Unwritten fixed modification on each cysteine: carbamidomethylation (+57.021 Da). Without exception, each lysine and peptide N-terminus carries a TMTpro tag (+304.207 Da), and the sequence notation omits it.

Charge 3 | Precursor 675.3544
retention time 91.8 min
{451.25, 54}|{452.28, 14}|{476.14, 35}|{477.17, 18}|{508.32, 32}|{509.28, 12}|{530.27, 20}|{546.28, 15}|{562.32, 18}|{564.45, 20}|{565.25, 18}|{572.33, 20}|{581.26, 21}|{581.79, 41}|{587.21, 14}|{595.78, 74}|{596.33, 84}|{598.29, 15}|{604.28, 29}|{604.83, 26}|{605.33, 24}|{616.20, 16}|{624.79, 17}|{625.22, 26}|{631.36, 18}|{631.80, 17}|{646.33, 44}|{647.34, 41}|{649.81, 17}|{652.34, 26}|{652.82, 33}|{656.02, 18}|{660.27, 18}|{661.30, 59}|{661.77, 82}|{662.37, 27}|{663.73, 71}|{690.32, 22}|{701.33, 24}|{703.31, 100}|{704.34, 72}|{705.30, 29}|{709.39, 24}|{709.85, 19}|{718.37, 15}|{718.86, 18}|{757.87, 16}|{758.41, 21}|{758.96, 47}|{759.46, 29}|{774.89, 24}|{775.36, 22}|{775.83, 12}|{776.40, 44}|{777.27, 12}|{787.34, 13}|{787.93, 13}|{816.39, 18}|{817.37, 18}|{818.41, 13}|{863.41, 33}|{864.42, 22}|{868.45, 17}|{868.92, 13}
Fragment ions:
* 476.14 = y3
* 646.33 = y5
* 703.31 = y6
* 816.39 = y7
* 581.79 = y10++
* 624.79 = y11++
* 562.32 = b2
* 776.40 = b4
* 863.41 = b5
* 604.83 = b8++
* 661.77 = b9++
* 718.37 = b11++
* 774.89 = b12++
* 758.41 = b4-H2O
* 595.78 = b8-H2O++
* 777.27 = b4 isotope
* 864.42 = b5 isotope
Proposed sequence: EQVDSPTFLGGLWDR
Estimated confidence: confident, 99%
Modifications: only the fixed ones
Calculated mass: 2023.0335 Da
Error: +3.9 ppm
Backbone bonds with an ion: 8 of 14
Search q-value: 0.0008
From protein: L-fuco-beta-pyranose dehydrogenase (KY5_5827, A0A291QHC6)
Taxon: Streptomyces formicae
Precursor neutral mass: 2023.041 Da

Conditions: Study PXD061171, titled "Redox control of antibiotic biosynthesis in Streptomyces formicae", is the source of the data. Derived from Streptomyces formicae. Sample details: material: whole-cell biomass; medium: SFM agar; time: 5 days growth. Protease used: trypsin. MS/MS on Orbitrap Eclipse, fragmentation by CID. Fragment masses are of low resolution, good to about 0.5 m/z.